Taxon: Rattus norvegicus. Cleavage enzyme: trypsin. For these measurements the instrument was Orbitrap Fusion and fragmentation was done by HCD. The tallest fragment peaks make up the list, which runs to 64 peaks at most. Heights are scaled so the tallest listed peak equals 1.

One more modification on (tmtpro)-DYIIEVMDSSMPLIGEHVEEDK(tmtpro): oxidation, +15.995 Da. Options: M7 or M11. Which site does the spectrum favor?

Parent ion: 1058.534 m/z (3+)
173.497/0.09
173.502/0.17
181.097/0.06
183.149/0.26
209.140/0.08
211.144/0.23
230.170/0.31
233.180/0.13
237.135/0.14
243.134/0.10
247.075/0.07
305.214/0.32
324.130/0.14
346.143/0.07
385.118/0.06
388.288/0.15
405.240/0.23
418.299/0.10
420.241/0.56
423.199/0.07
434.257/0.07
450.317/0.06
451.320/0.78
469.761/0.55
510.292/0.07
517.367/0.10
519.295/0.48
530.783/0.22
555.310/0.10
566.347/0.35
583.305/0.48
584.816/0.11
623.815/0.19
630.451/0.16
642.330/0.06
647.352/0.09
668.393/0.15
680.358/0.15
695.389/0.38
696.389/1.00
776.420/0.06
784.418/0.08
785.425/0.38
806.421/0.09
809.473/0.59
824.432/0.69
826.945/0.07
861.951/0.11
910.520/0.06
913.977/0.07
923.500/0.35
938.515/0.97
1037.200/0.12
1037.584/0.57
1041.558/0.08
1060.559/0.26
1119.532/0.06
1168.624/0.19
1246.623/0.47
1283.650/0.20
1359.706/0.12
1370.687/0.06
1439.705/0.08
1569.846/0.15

It sits on M11: (tmtpro)-DYIIEVMDSSM(ox)PLIGEHVEEDK(tmtpro). Judged by b7 at 1168.624, b8 at 1283.650 and b9 at 1370.687, the fit is to M11 and not to M7.

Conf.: 0.99
Identified fragments: int PL-28 = 183.149, int HV-28 = 209.140, int PL = 211.144, int HV = 237.135, int IE = 243.134, int MD = 247.075, whole tag = 305.214, int GEH = 324.130, int VMD = 346.143, b1 = 420.241, int GEHV = 423.199, y1 = 451.320, int PLIGE = 510.292, y6(2+) = 530.783, a2 = 555.310, y2 = 566.347, b2 = 583.305, y8(2+) = 623.815, int PLIGEH = 647.352, a3 = 668.393, y9(2+) = 680.358, y3 = 695.389, b3 = 696.389, y11-18(2+) = 776.420, y11(2+) = 785.425, y4-18 = 806.421, b4 = 809.473, y4 = 824.432, a5 = 910.520, y5 = 923.500, b5 = 938.515, parent-64(3+) = 1037.200, b6 = 1037.584, y6 = 1060.559, b7 = 1168.624, y8 = 1246.623, b8 = 1283.650, y9 = 1359.706, b9 = 1370.687, b10-18 = 1439.705, y11 = 1569.846